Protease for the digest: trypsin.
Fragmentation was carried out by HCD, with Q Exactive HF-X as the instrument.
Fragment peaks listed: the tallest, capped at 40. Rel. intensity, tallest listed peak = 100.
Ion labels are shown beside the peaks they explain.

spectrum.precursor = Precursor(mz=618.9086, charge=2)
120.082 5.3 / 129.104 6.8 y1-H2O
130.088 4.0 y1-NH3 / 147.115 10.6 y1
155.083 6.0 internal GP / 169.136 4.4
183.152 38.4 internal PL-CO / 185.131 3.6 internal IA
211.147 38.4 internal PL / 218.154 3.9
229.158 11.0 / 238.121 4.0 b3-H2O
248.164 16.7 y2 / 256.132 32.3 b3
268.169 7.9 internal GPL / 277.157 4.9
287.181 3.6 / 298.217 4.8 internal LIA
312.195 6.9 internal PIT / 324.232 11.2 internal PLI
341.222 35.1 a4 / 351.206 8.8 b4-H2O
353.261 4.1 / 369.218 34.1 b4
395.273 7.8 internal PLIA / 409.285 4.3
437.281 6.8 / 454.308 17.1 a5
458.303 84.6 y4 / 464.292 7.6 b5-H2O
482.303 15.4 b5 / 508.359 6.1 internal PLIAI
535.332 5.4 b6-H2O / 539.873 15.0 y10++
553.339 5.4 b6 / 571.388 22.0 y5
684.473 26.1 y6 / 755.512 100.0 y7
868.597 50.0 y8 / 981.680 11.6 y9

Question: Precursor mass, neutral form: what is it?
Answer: From (m/z − 1.00728) × 2 we get 1235.803 Da.

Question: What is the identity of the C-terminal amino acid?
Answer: Lysine, K.

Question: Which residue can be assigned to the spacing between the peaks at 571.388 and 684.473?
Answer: A difference of 113.085 is observed; it matches leucine or isoleucine (L/I), residue mass 113.084.

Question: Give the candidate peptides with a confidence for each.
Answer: TGPLIAILPITK (confidence 0.99)

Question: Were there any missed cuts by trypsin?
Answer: Missed sites: 0.

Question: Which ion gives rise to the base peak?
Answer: The ion y7 accounts for m/z 755.512: the last 7 residues (AILPITK), charge 1+.

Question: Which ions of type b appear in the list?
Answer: b3, b4, b5 and b6.